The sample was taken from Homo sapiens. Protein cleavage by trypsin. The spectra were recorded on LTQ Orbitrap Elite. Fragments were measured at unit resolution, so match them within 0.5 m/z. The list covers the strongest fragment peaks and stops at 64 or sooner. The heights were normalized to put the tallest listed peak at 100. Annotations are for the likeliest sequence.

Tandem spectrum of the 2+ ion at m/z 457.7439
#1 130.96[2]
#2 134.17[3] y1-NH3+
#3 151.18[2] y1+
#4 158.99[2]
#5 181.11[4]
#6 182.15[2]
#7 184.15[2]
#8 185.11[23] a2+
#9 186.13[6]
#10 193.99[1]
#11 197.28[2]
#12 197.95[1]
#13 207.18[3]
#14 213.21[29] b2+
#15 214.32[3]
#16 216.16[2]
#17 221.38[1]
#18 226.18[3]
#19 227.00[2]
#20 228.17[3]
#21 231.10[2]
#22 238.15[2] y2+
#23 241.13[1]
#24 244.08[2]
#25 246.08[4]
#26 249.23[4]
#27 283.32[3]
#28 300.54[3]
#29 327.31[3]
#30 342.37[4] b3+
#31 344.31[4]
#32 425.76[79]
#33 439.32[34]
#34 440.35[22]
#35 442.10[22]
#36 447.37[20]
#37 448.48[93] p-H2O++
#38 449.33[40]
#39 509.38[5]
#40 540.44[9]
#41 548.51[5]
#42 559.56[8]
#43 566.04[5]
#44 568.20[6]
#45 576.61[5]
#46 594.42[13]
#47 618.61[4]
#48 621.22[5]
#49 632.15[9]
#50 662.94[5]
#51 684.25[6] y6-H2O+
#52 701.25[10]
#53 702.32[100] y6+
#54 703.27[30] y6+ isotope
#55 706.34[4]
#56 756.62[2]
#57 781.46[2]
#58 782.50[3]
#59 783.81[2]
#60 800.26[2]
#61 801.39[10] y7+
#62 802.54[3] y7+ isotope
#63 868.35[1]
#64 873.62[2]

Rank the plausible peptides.
IVEM[Oxidation]STSK[Label:2H(4)] (99%)

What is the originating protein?
Eukaryotic translation initiation factor 5A-1 (EIF5A, P63241), residues 40 to 47 (other genes whose proteins hold it: 1).

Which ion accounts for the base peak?
At m/z 702.32 the ion is y6+, which denotes the last 6 residues (EMSTSK), charge 1+.